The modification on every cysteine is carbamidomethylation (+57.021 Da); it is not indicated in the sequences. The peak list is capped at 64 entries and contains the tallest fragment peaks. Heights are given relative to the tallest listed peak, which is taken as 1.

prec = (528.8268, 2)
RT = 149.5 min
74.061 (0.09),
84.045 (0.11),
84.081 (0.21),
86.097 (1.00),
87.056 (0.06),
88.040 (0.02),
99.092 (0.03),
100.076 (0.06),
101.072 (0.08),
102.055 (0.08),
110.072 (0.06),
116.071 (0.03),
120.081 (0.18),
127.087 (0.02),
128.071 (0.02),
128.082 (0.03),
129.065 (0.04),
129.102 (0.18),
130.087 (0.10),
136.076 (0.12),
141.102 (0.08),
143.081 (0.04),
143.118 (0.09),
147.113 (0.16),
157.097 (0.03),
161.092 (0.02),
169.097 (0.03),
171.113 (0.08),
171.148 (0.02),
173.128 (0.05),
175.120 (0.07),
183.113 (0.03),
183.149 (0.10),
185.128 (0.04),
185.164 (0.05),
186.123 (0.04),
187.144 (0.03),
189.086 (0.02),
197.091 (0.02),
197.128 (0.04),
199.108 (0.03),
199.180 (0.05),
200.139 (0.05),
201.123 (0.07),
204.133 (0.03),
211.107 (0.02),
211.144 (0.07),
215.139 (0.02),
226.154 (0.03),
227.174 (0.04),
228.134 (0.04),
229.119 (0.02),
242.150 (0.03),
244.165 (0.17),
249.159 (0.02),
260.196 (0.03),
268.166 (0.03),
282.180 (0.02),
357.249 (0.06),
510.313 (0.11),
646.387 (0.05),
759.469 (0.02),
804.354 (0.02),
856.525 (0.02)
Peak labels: y1 at 147.113 | y2 at 260.196 | y3 at 357.249 | y6 at 646.387 | y7 at 759.469 | y8 at 856.525 | b2 at 201.123 | y1-H2O at 129.102 | y1-NH3 at 130.087 | b2-H2O at 183.113 | a2 at 173.128 | PLA internal at 282.180 | imm(K-NH3) at 84.081 | imm(L/I) at 86.097 | imm(F) at 120.081
Best hit: ISPLAFAPLK (99%)
Modified residues: none
Theoretical neutral mass: 1055.6379 Da
Mass error: +1.1 ppm
Backbone bonds with an ion: 6 of 9
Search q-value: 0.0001
Source protein: Decorin (DCN, H0ZCY7)
Position in protein: 119-128
Order not shown by the fragments: I1-S2, A5-A7

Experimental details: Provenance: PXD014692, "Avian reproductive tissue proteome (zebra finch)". Sample from Taeniopygia guttata. Sample details: run type: fraction series; extract: RIPA buffer protein extract, SDS-PAGE in-gel tryptic digest. Digest: trypsin. Which instrument and fragmentation? Q Exactive and HCD.